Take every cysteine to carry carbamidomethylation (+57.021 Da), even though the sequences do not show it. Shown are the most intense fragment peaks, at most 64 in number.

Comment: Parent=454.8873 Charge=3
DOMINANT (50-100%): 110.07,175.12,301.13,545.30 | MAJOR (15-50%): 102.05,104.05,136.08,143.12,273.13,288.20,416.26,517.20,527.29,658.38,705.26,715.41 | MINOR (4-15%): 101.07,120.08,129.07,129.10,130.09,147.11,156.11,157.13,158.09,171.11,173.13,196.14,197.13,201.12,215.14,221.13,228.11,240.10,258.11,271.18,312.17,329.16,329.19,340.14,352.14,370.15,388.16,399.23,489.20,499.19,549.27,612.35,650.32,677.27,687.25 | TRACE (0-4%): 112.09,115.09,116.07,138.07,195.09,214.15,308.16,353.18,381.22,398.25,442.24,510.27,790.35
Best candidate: HYSEMGLEQLR
Assignment confidence: 0.99
Mass error: +0.2 ppm; Precursor neutral mass: 1361.640 Da; Residues whose order the peaks leave open: H1-Y2
Peak annotations:
101.07	imm(Q)
102.05	imm(E)
104.05	imm(M)
110.07	imm(H)
112.09	imm(R-NH3)
136.08	imm(Y)
143.12	internal GL-CO
158.09	y1-NH3
171.11	internal GL
175.12	y1
240.10	internal EQ-H2O
258.11	internal EQ
271.18	y2-NH3
273.13	a2
288.20	y2
301.13	b2
370.15	b3-H2O
388.16	b3
398.25	y3-H2O
399.23	y3-NH3
416.26	y3
489.20	a4
499.19	b4-H2O
517.20	b4
527.29	y4-H2O
545.30	y4
658.38	y5
677.27	a6
687.25	b6-H2O
705.26	b6
715.41	y6

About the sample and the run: Digestion protease: trypsin. The instrument was Q Exactive. Processing: isotope clusters collapsed and converted to charge 1; other peaks left as measured.